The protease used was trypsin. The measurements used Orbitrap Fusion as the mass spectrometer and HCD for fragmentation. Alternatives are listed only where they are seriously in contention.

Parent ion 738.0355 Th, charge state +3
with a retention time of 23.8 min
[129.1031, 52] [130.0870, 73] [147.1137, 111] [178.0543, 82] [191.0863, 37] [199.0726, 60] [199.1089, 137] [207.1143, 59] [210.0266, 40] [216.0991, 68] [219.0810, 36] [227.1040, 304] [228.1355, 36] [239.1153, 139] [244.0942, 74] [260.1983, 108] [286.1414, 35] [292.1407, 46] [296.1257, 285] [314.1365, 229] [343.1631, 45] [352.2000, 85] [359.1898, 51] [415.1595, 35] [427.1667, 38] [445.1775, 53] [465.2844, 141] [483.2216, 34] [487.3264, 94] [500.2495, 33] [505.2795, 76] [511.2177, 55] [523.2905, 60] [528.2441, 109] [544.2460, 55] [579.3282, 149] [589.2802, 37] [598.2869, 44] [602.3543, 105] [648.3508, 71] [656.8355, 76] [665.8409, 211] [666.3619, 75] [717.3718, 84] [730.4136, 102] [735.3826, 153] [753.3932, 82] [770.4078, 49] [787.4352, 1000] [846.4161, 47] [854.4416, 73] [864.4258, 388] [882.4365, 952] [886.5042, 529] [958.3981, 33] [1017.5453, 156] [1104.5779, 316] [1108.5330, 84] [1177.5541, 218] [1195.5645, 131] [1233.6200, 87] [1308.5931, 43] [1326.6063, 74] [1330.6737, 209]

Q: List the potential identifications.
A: HTILNSSEPESMVGQDNIIK
Est. probability: 99%
Lower-ranked matches: none

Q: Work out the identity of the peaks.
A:
  129.10 y1-18
  130.09 y1-17
  147.11 y1
  191.09 internal-SM-28
  199.11 internal-EP-28
  216.10 internal-QD-28
  219.08 internal-SM
  227.10 internal-EP
  228.14 internal-LN
  239.12 b2
  244.09 internal-QD
  260.20 y2
  296.13 internal-SEP-18
  314.14 internal-SEP
  343.16 internal-DNI
  352.20 b3
  415.16 internal-GQDN
  445.18 internal-PESM
  465.28 b4
  487.33 y4
  544.25 internal-PESMV
  579.33 b5
  589.28 b11-18^2+
  598.29 b11^2+
  602.35 y5
  648.35 b6-18
  656.84 y12-18^2+
  665.84 y12^2+
  666.36 b6
  730.41 y6
  735.38 b7-18
  753.39 b7
  770.41 y7-17
  787.44 y7
  854.44 a8
  864.43 b8-18
  882.44 b8
  886.50 y8
  1017.55 y9
  1104.58 y10
  1108.53 b10
  1177.55 b11-18
  1195.56 b11
  1233.62 y11
  1308.59 b12-18
  1326.61 b12
  1330.67 y12

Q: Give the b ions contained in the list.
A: b2, b3, b4, b5, b6, b7, b8, b10, b11 and b12.